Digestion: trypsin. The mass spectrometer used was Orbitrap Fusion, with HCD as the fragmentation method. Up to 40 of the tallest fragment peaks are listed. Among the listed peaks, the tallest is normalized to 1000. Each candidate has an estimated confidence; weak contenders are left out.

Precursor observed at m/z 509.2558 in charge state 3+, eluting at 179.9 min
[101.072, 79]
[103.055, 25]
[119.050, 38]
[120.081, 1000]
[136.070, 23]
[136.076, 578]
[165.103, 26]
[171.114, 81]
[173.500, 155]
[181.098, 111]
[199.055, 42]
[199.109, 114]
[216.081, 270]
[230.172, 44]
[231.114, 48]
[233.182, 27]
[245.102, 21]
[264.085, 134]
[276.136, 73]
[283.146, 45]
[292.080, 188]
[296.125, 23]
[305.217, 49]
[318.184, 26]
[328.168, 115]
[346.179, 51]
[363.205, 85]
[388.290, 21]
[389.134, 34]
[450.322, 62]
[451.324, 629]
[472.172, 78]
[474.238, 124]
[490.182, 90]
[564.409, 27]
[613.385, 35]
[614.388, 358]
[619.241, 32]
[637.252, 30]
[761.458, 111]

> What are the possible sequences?
C(+57.02)MPTFQFYK(+304.21)
Confidence: 99%

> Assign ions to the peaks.
immonium F 120.081, y1 451.324, immonium Y 136.076, y2 614.388, b2 292.080, a2 264.085, int(PTFQ) 474.238, int(PTF-H2O) 328.168, int(PT) 199.109, int(PT-H2O) 181.098, y3 761.458, b4 490.182, int(PT-CO) 171.114, immonium Q 101.072, b4-H2O 472.172, int(FQ) 276.136, int(PTF) 346.179, cleaved tag 305.217, b3 389.134, b5-H2O 619.241, b5 637.252

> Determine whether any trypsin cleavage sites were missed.
Zero missed sites.